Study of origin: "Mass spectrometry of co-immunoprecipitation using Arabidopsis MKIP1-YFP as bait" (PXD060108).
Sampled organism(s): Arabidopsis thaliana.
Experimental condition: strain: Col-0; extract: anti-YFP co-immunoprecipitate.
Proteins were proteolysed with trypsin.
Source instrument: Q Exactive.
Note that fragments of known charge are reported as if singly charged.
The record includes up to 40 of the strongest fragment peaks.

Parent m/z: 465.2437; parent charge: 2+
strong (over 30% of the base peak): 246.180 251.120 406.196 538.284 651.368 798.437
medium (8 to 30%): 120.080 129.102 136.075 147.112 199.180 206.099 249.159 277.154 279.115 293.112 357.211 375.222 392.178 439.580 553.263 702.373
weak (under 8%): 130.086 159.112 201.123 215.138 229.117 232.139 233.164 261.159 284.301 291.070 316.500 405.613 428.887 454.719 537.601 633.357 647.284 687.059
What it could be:
1. MFLYEVK (confidence 0.99)
Chemical formula: C45H68N8O11S
Calculated monoisotopic mass: 928.4728 Da
Intensity explained: 82%
Bonds covered: 6 of 6
Order not shown by the fragments: none
Fragment annotation:
147.112 y1
246.180 y2
375.222 y3
538.284 y4
651.368 y5
798.437 y6
279.115 b2
129.102 y1-H2O
130.086 y1-NH3
357.211 y3-H2O
633.357 y5-H2O
251.120 a2
201.123 int(EV-CO)
229.117 int(EV)
233.164 int(FL-CO)
249.159 int(LY-CO)
261.159 int(FL)
277.154 int(LY)
293.112 int(YE)
392.178 int(YEV)
406.196 int(LYE)
553.263 int(FLYE)
120.080 F immonium
136.075 Y immonium